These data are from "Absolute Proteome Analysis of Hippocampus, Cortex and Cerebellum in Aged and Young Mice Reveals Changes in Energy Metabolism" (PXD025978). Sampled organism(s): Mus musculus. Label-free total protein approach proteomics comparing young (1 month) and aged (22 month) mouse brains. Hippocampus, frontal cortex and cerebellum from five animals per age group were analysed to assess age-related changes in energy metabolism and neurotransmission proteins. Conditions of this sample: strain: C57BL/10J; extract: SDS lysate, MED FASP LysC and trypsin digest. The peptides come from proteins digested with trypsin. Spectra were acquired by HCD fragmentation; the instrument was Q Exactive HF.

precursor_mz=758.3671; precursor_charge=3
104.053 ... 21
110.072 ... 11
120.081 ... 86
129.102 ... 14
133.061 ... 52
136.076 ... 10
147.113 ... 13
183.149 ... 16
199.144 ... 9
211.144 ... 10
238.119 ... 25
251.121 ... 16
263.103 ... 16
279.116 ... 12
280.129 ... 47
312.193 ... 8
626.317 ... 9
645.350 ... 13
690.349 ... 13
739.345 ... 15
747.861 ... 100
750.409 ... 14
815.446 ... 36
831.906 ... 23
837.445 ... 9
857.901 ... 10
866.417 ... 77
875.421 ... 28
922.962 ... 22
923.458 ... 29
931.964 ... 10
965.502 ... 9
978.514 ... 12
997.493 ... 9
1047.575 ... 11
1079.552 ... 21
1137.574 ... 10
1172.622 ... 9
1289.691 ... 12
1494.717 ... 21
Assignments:
m/z 104.053: imm. M
m/z 110.072: imm. H
m/z 120.081: imm. F
m/z 133.061: y1
m/z 251.121: int. MF-CO
m/z 263.103: y2-NH3
m/z 279.116: int. MF
m/z 280.129: y2
m/z 626.317: b11(2+)
m/z 690.349: b12(2+)
m/z 739.345: b13-NH3(2+)
m/z 747.861: b13(2+)
m/z 831.906: b15(2+)
m/z 837.445: b7
m/z 866.417: b16-H2O(2+)
m/z 875.421: b16(2+)
m/z 922.962: b17-H2O(2+)
m/z 923.458: b17-NH3(2+)
m/z 931.964: b17(2+)
m/z 965.502: b8
m/z 997.493: b18(2+)
m/z 1137.574: b10
m/z 1494.717: b13
Assignment: DILRHMAQTANQDPASIMFN
Chance of being right: 99%
Other candidates: -
PTMs: none
Chemical formula: C96H153N29O31S2
Theoretical neutral mass: 2272.0729 Da
Precursor error: +2.9 ppm
Bond coverage: 11 of 19
Source protein: H(+)/Cl(-) exchange transporter 3 (Clcn3, P51791)